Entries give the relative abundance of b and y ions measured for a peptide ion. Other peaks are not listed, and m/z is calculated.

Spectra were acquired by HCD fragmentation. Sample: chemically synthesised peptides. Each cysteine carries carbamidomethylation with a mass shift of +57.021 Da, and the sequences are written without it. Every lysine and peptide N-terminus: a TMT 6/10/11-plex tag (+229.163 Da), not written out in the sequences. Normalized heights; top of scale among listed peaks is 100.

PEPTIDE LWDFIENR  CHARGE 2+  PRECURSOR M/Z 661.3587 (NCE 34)
175.119 35 y1
289.162 87 y2
343.254 48 b1
418.204 5 y3
529.334 12 b2
531.289 4 y4
644.361 100 b3
678.357 88 y5
791.429 35 b4
793.384 12 y6
904.513 24 b5
979.463 32 y7
1033.556 36 b6
1147.599 11 b7

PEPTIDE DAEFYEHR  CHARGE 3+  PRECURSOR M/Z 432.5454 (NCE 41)
156.593 7 y2 2+
175.119 60 y1
312.178 56 y2
345.197 88 b1
416.234 76 b2
441.220 25 y3
545.277 100 b3
604.284 24 y4
692.345 12 b4
751.352 5 y5

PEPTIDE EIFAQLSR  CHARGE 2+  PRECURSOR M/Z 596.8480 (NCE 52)
175.119 57 y1
262.151 12 y2
359.213 100 b1
375.235 5 y3
472.297 59 b2
503.294 2 y4
574.331 3 y5
619.365 40 b3
690.402 12 b4
721.399 2 y6
818.461 2 b5
834.483 2 y7

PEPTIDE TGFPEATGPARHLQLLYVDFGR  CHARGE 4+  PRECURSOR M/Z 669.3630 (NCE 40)
175.119 18 y1
232.140 4 y2
331.218 5 b1
379.209 62 y3
388.239 20 b2
484.591 2 b12 3+
494.236 14 y4
522.286 1 b13 3+
535.308 100 b3
564.972 5 b14 3+
593.304 16 y5
602.667 1 b15 3+
632.361 3 b4
657.854 14 b11 2+
726.383 18 b12 2+
756.367 33 y6
761.403 39 b5
782.925 11 b13 2+
832.440 10 b6
842.968 8 y14 2+
846.955 15 b14 2+
869.452 17 y7
871.478 14 y15 2+
903.497 4 b15 2+
922.002 12 y16 2+
933.488 4 b7
957.521 11 y17 2+
960.039 1 b16 2+
982.536 11 y8
990.509 3 b8
1022.042 4 y18 2+
1110.594 4 y9
1223.678 4 y10
1360.737 5 y11

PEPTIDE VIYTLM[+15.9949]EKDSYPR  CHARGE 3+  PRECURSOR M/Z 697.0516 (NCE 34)
175.119 17 y1
272.172 17 y2
329.239 38 b1
435.235 7 y3
442.323 21 b2
497.780 17 y6 2+
522.267 100 y4
562.301 7 y7 2+
605.386 10 b3
637.294 7 y5
706.434 14 b4
726.930 3 b8 2+
784.444 24 b9 2+
819.518 10 b5
824.416 7 y11 2+
827.960 7 b10 2+
880.958 7 y12 2+
909.492 7 b11 2+
958.018 7 b12 2+

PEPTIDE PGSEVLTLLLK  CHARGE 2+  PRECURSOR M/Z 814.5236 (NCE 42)
376.276 100 y1
384.244 15 b2
471.276 20 b3
489.360 43 y2
600.319 90 b4
602.444 44 y3
699.387 73 b5
715.528 25 y4
812.472 47 b6
816.576 21 y5
913.519 72 b7
929.660 26 y6
1026.603 28 b8
1139.687 32 b9
1252.771 15 b10

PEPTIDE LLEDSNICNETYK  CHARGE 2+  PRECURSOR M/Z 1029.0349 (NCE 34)
343.254 74 b1
376.276 60 y1
456.338 46 b2
539.339 38 y2
585.381 40 b3
640.387 45 y3
700.408 100 b4
769.429 18 y4
787.440 15 b5
883.472 28 y5
901.483 43 b6
1014.567 34 b7
1043.503 47 y6
1156.587 12 y7
1174.598 11 b8
1270.630 10 y8
1288.641 8 b9
1357.662 44 y9
1417.683 16 b10
1472.689 16 y10
1518.731 6 b11
1601.731 11 y11
1681.794 4 b12
1714.816 9 y12